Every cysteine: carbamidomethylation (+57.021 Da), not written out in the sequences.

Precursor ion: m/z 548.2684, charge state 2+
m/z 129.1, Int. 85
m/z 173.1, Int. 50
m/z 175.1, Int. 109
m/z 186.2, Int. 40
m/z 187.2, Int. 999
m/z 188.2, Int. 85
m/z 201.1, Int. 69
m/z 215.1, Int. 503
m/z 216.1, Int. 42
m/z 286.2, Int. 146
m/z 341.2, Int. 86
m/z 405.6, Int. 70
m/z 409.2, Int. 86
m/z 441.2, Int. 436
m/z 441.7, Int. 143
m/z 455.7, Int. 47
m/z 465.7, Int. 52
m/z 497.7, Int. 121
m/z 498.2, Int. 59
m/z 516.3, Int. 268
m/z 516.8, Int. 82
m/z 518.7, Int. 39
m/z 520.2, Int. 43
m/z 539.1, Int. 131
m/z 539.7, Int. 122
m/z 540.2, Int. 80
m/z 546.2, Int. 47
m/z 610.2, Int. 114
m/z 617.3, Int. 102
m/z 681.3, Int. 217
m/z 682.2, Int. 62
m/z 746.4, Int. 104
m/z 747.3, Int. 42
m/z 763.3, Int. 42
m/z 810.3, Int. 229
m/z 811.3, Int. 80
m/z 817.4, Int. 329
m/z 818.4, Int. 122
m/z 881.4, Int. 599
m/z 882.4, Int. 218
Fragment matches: {"187.2": "a2+", "881.4": "y7+", "215.1": "b2+", "441.2": "y7++", "810.3": "y6+", "882.4": "y7+ iso1", "681.3": "y5+", "286.2": "b3+", "539.1": "p-H2O++", "497.7": "y8++", "610.2": "y4+", "175.1": "y1+", "341.2": "y5++", "811.3": "y6+ iso1", "405.6": "y6++", "682.2": "y5+ iso1"}
Peptide call: TLAEACM(ox)KR (prob. 0.99)
Chemical formula: C43H78N14O15S2; Calculated mass: 1094.5213 Da; Precursor error: +0.9 ppm; Share of listed intensity explained: 65%; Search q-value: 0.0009; From protein: Desmocollin-2 (DSC2, Q02487); Protein positions: 893-901; Neutral mass: 1094.522 Da

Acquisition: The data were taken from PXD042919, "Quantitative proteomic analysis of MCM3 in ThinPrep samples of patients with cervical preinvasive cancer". Material from Homo sapiens was analysed. Experimental condition: material: cervical cytology cells (ThinPrep liquid-based sample); method: Orbitrap Fusion Lumos, DDA. Enzyme: trypsin. Expect fragment mass errors of up to 0.5 m/z.